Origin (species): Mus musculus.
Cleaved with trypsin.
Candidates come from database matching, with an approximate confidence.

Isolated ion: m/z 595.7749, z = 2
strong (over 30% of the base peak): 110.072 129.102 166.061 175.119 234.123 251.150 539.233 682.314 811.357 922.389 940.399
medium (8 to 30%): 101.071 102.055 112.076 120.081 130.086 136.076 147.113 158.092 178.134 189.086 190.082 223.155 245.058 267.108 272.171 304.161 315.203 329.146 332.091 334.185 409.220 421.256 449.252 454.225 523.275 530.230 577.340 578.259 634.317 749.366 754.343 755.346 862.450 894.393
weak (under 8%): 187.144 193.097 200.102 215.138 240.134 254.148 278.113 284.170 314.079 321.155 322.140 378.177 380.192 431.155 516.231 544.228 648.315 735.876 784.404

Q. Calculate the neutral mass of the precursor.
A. 1189.535 Da, obtained as 2 × (m/z − 1.00728).

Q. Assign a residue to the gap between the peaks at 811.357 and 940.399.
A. The gap amounts to 129.042; the matching residue is threonine (T) with formylation at residue mass 129.043.

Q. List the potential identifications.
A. LHT(+27.99)ESGEFSR [probable]

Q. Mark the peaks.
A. 539.233: y9++, 251.150: b2, 922.389: y8-H2O, 110.072: H immonium, 940.399: y8, 175.119: y1, 811.357: y7, 682.314: y6, 223.155: a2, 578.259: b5-H2O, 530.230: y9-H2O++, 120.081: F immonium, 409.220: y3, 267.108: internal HT(+27.99), 158.092: y1-NH3, 102.055: E immonium, 380.192: b3

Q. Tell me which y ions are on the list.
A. y1, y3, y6, y7, y8 and y9.